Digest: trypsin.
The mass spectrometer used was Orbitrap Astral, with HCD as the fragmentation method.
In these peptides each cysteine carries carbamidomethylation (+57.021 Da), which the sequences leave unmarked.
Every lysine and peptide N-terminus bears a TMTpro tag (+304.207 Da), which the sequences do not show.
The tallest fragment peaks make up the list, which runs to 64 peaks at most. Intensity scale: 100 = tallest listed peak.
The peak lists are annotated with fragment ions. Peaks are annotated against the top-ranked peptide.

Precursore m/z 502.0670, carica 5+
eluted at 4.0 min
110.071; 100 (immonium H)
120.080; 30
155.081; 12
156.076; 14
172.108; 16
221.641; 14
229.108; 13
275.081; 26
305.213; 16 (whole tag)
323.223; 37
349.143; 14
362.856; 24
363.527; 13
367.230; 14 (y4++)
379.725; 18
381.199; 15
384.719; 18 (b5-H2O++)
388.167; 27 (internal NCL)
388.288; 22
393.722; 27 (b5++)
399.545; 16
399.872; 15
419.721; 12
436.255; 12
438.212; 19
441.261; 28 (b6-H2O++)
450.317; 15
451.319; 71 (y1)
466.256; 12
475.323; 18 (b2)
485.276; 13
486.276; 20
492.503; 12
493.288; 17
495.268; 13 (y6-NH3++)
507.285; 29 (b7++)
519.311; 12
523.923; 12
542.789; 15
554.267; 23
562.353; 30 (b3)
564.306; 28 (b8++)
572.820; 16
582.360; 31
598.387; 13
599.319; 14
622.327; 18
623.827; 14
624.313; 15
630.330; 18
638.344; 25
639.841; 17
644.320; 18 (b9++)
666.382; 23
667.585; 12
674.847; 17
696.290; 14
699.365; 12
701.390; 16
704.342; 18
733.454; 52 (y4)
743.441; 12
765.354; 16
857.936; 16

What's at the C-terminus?
Lysine [K].

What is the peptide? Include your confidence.
* AVSHSLNNCVNCLPGQK (firm)

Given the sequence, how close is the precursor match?
Theory gives m/z 502.0688; the error is then -3.6 ppm.